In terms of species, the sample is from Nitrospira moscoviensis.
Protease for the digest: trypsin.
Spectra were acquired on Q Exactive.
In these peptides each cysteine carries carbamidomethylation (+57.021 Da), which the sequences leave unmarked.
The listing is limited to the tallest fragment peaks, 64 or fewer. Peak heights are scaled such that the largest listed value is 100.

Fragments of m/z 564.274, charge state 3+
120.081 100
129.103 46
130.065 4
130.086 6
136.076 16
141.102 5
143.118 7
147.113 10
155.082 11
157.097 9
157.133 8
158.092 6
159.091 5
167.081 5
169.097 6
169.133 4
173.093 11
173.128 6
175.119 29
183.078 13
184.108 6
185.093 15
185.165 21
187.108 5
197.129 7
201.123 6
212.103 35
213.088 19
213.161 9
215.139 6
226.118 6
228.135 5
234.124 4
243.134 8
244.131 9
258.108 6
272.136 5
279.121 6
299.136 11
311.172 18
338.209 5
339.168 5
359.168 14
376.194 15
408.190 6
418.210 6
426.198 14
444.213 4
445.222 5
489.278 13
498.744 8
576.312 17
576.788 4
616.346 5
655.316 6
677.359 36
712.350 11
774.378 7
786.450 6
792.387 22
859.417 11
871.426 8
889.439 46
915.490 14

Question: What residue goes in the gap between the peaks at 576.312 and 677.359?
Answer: The step is 101.047; threonine (T) has residue mass 101.048 and matches it.

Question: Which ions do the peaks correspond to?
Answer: {"y1": 175.119, "y3": 376.194, "y4": 489.278, "y5": 576.312, "y6": 677.359, "y7": 792.387, "y8": 889.439, "y8(2+)": 445.222, "b3": 258.108, "b5": 444.213, "y1-NH3": 158.092, "y2-NH3": 272.136, "y3-NH3": 359.168, "y7-H2O": 774.378, "y8-H2O": 871.426, "b2-H2O": 183.078, "b4-H2O": 339.168, "b5-H2O": 426.198, "a2": 173.093, "int(GV-CO)": 129.103, "int(GV)": 157.097, "int(SP-H2O)": 167.081, "int(VS-H2O)": 169.097, "int(SL-CO)": 173.128, "int(PN-CO)": 184.108, "int(SP)": 185.093, "int(VS)": 187.108, "int(SL)": 201.123, "int(PN)": 212.103, "int(PD)": 213.088, "int(GVS-H2O)": 226.118, "int(AGV)": 228.135, "int(GVS)": 244.131, "int(SPN)": 299.136, "Imm-F": 120.081}

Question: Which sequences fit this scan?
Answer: EAGVSPNFPDTSLSNR
Match confidence: 0.99
Runners-up: -

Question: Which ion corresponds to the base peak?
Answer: m/z 120.081 is labelled Imm-F, which refers to the immonium ion of phenylalanine.

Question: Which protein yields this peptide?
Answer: Peptidoglycan-associated protein (pal, A0A0K2GHI3), residues 67 to 82.